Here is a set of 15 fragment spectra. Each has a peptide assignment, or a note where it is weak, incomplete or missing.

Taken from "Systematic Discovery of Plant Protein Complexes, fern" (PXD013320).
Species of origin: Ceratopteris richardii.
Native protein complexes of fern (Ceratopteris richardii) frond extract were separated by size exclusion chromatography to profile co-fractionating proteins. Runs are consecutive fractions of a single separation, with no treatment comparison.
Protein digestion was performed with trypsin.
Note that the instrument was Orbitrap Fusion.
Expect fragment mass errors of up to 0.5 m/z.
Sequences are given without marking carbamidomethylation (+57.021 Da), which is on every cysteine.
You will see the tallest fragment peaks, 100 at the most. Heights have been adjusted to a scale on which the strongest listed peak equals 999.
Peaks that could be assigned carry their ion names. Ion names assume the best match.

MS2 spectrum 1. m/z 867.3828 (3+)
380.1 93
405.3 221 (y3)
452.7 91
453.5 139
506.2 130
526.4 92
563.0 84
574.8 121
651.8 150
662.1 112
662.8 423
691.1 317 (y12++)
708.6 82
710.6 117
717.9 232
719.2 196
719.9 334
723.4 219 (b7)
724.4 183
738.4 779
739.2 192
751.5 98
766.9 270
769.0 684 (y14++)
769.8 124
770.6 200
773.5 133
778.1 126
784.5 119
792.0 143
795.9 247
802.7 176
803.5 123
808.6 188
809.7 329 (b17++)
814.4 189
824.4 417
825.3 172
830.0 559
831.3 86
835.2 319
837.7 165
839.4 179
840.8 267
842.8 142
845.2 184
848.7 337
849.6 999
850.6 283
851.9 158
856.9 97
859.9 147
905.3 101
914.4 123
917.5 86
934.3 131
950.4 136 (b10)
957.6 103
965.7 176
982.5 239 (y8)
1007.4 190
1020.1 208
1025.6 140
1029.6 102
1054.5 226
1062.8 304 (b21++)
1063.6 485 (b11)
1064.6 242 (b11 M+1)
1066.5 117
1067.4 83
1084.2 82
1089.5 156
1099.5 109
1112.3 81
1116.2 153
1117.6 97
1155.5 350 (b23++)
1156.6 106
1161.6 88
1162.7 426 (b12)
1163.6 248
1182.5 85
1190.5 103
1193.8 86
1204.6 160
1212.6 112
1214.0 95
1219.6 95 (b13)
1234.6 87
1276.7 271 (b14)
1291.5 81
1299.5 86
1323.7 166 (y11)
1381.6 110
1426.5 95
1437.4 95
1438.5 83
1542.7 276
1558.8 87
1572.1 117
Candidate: ASDPNTHVGAIVGGPDENDNYADDR selected as M+1 [almost certain, 99%]
Matched intensity: 23%; Cleavages seen: 10 of 24

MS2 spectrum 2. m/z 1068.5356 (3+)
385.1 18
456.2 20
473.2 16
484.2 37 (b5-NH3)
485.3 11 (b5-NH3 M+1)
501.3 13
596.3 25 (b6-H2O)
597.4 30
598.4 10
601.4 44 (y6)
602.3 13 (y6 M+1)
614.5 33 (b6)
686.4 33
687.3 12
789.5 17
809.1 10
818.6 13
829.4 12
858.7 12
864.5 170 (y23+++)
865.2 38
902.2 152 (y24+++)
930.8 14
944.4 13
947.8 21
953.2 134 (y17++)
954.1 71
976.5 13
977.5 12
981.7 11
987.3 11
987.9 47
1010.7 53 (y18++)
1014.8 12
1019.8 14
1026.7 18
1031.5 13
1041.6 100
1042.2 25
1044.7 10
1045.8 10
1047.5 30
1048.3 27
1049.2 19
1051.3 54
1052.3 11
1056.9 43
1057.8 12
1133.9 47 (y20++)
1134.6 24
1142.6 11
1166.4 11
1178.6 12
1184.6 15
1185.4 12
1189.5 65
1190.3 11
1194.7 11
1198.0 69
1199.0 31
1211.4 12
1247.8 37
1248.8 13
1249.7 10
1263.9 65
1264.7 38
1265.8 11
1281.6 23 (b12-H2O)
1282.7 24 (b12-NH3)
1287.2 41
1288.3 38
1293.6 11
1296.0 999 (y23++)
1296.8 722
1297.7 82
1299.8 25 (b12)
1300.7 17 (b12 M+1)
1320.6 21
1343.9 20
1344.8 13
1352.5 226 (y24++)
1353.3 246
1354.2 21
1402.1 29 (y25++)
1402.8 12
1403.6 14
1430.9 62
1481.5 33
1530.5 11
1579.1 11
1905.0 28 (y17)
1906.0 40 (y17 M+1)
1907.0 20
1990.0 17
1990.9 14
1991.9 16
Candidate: QDTGVLPVQM(ox)VDPTEGNLVW(diox)FLDKPAASK [highly likely, 85%]; other [less likely, 15%]
Matched intensity: 44%; Cleavages seen: 7 of 28

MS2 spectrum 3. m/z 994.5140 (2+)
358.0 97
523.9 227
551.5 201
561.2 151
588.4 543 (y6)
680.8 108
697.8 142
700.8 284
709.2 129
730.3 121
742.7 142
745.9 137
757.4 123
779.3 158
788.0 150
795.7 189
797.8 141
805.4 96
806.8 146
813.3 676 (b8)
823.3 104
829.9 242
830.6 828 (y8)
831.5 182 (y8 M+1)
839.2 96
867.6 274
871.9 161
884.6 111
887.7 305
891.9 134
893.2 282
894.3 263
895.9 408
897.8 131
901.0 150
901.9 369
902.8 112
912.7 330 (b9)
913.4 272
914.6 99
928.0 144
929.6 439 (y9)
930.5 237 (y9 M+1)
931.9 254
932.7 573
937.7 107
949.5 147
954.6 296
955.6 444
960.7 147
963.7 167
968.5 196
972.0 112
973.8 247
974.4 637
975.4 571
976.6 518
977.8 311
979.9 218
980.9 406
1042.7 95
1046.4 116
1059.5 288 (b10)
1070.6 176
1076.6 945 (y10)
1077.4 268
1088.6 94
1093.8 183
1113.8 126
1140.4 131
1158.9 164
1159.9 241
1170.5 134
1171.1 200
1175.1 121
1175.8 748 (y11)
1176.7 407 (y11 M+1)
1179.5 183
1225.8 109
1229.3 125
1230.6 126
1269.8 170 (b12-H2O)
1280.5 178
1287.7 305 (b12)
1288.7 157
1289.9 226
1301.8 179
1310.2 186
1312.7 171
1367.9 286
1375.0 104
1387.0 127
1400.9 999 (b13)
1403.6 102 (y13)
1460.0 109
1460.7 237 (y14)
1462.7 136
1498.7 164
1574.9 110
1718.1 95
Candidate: AVDELGDIVFVELPEAGSK [almost certain, 99%]
Matched intensity: 31%; Cleavages seen: 8 of 18; Cleavage: one end was not made by the enzyme

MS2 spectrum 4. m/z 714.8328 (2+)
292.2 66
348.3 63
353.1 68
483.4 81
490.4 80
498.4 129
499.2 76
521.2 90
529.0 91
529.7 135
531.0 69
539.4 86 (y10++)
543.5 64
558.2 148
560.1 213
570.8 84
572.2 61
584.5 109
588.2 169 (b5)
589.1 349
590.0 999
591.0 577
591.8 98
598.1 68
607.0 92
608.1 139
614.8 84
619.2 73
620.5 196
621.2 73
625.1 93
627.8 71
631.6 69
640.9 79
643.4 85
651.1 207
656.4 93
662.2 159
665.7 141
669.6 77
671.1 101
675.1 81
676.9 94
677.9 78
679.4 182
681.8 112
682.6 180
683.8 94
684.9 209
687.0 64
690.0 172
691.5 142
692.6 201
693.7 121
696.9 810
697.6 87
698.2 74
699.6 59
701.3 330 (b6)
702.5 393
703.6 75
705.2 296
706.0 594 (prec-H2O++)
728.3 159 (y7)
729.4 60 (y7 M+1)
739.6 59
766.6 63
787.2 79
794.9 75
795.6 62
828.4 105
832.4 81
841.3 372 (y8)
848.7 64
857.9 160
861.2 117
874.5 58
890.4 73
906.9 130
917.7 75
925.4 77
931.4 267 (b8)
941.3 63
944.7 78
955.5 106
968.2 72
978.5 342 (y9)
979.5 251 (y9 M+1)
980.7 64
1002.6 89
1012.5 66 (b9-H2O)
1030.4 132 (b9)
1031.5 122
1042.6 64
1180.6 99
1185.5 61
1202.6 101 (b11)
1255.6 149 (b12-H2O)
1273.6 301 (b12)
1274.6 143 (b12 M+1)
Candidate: MGYVHIDDVATAH [almost certain, 99%]
Matched intensity: 24%; Cleavages seen: 8 of 12; Cleavage: one end was not made by the enzyme

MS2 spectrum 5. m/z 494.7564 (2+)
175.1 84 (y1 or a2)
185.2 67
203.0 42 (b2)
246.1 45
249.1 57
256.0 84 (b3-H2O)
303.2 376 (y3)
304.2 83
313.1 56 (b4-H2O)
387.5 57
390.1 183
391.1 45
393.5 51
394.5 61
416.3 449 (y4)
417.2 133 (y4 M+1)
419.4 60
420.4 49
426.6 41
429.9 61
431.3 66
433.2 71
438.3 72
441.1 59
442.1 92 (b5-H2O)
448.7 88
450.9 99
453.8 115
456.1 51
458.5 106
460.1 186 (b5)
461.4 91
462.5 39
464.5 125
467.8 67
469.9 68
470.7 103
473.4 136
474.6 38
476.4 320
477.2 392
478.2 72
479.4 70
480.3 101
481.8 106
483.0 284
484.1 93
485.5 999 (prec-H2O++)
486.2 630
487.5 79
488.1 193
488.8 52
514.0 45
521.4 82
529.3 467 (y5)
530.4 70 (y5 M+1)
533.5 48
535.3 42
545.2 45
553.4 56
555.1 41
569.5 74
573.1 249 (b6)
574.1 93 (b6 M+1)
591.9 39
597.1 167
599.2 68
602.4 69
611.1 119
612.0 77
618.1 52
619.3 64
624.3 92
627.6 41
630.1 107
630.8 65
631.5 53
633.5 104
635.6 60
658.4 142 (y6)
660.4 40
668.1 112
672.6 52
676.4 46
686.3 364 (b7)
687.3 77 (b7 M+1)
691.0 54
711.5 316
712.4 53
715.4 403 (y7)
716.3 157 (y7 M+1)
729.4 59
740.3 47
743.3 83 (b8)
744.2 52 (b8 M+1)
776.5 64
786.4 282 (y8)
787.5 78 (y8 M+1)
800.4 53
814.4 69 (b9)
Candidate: N(deam)SAGEIIGAR [almost certain, 98%]
Matched intensity: 42%; Cleavages seen: 8 of 9

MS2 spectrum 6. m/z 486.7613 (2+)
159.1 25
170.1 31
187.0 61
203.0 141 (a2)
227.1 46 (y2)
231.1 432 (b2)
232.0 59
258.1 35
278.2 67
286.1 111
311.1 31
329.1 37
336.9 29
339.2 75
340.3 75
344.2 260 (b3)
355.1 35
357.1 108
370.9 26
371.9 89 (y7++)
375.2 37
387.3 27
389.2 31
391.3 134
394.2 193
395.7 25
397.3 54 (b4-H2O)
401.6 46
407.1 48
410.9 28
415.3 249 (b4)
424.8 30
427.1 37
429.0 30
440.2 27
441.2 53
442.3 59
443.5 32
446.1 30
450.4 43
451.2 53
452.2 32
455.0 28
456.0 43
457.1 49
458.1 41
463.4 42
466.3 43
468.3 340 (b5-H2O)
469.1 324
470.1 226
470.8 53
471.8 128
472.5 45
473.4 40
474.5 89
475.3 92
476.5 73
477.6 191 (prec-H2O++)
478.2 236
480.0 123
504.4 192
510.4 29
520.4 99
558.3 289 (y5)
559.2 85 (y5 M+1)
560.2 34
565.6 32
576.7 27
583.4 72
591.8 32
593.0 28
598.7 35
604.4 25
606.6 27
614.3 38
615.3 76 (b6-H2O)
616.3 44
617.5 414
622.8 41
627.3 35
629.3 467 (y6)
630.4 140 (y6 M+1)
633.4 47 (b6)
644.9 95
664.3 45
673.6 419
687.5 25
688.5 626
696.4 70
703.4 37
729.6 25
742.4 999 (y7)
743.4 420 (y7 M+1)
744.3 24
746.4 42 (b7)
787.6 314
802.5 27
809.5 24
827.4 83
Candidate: TELAAFLAH [highly likely, 95%]
Matched intensity: 40%; Cleavages seen: 5 of 8; Cleavage: one end was not made by the enzyme

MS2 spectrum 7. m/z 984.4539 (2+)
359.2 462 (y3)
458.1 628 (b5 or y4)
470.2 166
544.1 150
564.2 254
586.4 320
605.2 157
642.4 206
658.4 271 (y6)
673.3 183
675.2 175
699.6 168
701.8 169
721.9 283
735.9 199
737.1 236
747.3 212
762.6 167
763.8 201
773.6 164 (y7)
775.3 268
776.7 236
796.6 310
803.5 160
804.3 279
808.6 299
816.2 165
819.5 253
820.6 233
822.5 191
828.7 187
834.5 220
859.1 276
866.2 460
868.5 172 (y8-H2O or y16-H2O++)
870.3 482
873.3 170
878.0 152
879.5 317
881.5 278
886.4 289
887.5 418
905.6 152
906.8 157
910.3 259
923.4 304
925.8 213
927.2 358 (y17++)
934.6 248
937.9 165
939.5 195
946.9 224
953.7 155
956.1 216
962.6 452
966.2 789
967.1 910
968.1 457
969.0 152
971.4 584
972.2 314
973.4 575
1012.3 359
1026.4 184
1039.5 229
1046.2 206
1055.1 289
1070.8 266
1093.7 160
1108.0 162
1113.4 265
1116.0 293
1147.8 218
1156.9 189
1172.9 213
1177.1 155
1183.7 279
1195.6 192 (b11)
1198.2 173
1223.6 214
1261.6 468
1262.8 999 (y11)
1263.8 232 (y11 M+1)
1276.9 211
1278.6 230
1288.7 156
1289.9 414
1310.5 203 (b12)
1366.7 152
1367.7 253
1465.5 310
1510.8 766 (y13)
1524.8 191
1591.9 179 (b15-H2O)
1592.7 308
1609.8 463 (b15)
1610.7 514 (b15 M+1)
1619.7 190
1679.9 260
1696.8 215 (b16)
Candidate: DVDGATFW(diox)SALDEAVSPR [highly likely, 85%]; other [less likely, 15%]
Matched intensity: 21%; Cleavages seen: 7 of 17

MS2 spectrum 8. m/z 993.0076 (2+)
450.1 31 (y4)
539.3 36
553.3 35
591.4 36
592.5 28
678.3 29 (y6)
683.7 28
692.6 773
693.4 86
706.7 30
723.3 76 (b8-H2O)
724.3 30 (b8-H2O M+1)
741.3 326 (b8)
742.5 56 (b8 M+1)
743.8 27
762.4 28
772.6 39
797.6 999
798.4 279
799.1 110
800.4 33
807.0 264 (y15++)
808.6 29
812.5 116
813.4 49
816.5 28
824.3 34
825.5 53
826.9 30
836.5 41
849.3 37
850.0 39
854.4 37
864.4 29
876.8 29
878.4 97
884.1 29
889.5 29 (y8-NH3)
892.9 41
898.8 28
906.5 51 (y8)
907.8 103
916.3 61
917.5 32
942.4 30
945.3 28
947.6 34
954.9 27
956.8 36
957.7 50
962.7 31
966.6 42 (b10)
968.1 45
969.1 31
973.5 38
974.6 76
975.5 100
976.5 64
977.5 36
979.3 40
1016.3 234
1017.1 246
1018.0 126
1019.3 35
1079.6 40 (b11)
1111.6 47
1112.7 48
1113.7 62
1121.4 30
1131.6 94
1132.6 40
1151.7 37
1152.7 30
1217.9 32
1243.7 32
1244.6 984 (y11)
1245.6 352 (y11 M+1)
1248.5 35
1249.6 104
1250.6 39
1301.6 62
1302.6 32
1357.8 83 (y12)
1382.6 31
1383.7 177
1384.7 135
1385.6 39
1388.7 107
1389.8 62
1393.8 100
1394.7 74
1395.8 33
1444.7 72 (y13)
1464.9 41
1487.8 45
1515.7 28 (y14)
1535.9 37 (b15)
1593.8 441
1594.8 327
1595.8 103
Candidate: AVSDPASLPQIDLEVSESK [almost certain, 99%]
Matched intensity: 26%; Cleavages seen: 9 of 18; Cleavage: one end was not made by the enzyme

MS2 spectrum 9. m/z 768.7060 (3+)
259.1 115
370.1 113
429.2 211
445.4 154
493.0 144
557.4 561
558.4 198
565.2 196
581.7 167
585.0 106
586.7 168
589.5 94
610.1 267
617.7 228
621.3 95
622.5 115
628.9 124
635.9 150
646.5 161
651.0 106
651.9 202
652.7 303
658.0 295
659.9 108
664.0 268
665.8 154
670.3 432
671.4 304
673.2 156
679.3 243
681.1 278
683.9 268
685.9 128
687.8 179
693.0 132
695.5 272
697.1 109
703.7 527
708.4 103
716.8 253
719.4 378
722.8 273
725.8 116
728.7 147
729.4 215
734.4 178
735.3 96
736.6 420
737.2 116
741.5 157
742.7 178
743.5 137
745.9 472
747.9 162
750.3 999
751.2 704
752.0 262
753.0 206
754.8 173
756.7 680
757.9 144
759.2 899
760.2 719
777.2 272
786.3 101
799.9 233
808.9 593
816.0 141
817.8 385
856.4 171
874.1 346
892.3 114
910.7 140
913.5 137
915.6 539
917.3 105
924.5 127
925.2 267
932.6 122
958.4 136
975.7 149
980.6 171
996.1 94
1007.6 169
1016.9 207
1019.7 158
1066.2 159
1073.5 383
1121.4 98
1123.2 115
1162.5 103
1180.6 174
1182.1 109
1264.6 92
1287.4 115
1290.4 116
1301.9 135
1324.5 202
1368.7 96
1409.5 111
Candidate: no reliable match

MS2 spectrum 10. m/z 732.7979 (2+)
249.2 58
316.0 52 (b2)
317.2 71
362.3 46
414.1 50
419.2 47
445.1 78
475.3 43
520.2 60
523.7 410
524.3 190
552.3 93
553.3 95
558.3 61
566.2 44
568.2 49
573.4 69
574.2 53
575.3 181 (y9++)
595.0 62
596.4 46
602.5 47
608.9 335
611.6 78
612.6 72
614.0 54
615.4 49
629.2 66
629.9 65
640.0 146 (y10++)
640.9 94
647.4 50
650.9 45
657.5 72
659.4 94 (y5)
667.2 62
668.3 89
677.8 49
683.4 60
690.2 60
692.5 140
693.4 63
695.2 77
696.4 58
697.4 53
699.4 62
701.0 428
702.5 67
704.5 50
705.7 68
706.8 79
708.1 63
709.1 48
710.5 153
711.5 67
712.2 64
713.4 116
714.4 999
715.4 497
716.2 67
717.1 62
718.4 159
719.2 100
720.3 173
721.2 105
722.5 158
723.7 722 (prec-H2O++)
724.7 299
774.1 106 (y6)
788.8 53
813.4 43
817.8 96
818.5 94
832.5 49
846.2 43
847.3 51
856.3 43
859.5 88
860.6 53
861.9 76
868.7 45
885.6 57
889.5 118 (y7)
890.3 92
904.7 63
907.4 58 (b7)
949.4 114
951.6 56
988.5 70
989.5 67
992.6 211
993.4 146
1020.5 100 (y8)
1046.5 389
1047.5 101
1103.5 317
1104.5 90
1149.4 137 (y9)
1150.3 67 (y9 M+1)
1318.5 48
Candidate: WEEMDDTHM(ox)VR [highly likely, 85%]; other [less likely, 15%]
Matched intensity: 15%; Cleavages seen: 7 of 10; Cleavage: one end was not made by the enzyme

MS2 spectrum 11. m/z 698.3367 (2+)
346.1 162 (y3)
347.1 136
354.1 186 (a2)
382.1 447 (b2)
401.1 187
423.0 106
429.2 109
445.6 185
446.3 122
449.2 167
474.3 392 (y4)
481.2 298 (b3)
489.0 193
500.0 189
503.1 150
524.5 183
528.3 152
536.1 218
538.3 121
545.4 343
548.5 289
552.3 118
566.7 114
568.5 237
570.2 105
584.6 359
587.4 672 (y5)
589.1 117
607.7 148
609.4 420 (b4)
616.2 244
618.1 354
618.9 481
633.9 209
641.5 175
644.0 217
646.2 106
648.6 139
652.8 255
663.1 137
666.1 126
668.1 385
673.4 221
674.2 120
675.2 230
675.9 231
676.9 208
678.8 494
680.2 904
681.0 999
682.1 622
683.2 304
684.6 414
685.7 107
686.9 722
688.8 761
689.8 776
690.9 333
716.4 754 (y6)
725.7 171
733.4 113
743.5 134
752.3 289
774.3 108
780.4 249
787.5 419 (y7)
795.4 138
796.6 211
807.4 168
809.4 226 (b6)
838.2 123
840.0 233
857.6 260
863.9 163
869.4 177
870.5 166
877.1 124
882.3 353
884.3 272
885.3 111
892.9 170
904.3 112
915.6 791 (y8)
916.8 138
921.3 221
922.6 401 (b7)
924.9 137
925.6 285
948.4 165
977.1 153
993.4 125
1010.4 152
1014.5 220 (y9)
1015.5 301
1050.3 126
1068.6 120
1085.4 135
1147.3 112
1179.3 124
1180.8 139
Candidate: W(diox)YVQAELQNGR [highly likely, 90%]
Matched intensity: 21%; Cleavages seen: 7 of 10

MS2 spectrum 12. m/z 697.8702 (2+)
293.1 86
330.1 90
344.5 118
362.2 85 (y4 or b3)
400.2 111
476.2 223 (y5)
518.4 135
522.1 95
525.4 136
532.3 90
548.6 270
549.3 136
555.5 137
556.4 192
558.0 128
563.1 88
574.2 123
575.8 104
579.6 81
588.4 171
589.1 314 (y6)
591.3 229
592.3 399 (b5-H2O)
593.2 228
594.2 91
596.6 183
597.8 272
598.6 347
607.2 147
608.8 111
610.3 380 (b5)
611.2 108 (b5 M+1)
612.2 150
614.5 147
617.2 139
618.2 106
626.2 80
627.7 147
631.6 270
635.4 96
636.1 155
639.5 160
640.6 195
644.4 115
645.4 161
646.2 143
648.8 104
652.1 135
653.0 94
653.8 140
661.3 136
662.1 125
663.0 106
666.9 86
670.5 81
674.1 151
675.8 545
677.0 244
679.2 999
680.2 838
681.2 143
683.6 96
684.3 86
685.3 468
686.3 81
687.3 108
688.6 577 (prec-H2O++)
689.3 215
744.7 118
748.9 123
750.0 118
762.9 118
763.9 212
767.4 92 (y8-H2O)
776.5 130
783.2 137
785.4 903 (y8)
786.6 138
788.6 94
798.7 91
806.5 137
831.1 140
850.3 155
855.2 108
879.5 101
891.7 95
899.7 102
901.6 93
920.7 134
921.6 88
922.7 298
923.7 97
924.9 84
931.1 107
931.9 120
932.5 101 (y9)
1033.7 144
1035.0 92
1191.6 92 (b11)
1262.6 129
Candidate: ITFTFPVINSAAN [almost certain, 99%]
Matched intensity: 18%; Cleavages seen: 5 of 12; Cleavage: one end was not made by the enzyme

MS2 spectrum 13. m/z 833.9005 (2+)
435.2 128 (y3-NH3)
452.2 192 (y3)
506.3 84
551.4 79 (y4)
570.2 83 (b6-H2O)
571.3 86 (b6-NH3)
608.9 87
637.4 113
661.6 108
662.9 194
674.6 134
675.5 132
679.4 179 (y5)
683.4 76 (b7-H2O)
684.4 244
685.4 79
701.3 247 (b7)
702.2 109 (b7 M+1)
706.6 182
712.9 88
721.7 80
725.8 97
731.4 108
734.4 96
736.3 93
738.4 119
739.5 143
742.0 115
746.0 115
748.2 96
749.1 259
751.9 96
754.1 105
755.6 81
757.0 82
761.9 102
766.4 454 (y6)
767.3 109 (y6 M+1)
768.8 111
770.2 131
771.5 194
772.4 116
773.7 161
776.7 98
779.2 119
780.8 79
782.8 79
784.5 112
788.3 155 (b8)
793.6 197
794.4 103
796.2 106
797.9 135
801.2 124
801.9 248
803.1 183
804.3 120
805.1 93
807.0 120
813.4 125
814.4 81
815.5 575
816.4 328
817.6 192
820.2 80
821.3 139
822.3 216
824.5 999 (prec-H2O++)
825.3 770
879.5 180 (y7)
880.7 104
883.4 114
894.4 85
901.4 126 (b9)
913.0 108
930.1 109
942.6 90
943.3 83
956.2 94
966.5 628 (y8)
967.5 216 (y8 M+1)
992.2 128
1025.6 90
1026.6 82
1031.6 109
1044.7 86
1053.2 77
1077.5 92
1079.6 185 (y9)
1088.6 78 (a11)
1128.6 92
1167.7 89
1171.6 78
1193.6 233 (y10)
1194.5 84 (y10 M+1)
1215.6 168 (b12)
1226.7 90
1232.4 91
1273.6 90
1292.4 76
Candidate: SGEAENLSLSQVW(diox)SK [highly likely, 90%]
Matched intensity: 32%; Cleavages seen: 8 of 14

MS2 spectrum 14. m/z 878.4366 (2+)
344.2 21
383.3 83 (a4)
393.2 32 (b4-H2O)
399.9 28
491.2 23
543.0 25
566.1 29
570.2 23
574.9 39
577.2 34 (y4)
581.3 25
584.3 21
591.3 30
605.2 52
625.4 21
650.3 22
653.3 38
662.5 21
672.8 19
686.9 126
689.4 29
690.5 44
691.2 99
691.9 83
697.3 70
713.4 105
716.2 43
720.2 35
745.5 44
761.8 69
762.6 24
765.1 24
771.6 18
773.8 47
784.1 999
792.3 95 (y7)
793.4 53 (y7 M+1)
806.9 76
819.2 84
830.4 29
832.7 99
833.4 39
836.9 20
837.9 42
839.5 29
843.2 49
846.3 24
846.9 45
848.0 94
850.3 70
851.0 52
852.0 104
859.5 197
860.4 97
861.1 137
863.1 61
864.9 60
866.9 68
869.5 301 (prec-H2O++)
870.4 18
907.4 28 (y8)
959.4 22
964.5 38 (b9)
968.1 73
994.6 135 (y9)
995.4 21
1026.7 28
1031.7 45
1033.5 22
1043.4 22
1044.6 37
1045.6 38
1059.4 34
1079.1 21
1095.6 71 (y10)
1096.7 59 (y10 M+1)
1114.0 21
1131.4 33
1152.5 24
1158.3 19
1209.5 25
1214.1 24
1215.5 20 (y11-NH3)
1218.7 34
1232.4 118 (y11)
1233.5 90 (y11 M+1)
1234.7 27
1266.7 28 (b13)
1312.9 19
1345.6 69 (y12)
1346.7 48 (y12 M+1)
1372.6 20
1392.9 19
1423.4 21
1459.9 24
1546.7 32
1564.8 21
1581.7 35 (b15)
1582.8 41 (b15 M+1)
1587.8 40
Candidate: PSILLHTSDGGTSWER [highly likely, 90%]
Matched intensity: 23%; Cleavages seen: 9 of 15

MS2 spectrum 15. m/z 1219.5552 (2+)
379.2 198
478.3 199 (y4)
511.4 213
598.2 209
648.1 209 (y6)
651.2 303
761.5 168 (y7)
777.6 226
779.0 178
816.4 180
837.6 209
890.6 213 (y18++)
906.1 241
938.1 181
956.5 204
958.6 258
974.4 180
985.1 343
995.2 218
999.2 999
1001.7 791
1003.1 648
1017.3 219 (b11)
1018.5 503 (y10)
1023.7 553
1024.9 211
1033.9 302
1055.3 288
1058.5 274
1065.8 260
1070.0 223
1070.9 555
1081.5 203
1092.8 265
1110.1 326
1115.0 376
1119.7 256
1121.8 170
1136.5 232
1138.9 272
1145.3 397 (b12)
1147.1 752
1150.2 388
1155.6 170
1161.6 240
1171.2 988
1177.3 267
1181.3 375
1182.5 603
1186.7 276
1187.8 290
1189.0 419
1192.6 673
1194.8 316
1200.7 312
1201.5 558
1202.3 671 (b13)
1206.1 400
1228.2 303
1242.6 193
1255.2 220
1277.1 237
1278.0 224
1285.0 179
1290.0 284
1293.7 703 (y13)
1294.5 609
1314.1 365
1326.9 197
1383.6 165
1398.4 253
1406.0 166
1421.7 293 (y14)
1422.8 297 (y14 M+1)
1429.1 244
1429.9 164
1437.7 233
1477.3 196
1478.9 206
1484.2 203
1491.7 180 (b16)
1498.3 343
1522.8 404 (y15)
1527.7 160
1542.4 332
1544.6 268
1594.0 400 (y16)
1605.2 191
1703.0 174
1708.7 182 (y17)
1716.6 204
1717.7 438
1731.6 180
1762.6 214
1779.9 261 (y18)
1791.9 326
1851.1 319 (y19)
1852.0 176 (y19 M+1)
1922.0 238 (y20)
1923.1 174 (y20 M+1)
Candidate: GEAMQAAADATQGSMASVIGLDSEK [highly likely, 90%]
Matched intensity: 20%; Cleavages seen: 14 of 24